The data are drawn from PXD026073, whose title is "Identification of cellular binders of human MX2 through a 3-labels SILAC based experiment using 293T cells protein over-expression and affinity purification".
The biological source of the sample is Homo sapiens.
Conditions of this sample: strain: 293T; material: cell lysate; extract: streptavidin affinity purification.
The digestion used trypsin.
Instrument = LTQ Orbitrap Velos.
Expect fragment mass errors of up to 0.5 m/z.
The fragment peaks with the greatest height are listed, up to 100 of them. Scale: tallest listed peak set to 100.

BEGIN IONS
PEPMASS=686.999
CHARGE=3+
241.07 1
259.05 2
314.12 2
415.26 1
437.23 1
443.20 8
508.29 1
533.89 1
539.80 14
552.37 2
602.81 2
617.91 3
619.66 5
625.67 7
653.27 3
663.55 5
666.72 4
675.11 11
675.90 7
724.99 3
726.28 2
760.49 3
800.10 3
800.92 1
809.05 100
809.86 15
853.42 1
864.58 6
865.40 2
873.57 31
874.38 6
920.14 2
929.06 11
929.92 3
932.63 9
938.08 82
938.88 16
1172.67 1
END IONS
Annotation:
y3 +M[+31.9898]VR: 437.23
y5 +TD: 653.27
y7 +TV: 853.42
y10^2 +MLH: 617.91
y11^2 +D: 675.11
y12^2 +V: 724.99
y13^2 +A: 760.49
y14^2 +P: 809.05
y14^3: 539.80
y15^2 +E: 873.57
y16^2 +E: 938.08
y16^3: 625.67
y17^3 +L: 663.55
b3 +ALE: 314.12
b4 +E: 443.20
y14-H2O^2: 800.10
y15-H2O^2: 864.58
y16-H2O^2: 929.06
Best match: ALEEPAVDMLHTVTDM[+31.9898]VR (prob. 0.85)
Modified residues: dioxidation on M16
Explained intensity: 78%
Bonds covered: 11 of 17
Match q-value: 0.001
Source protein: Interferon-induced GTP-binding protein Mx1 (MX1, P20591)
Position in protein: 464-481
Precursor neutral mass: 2057.975 Da
Stretches of unproven order: M9-H11, T12-V13, T14-D15, M16-R18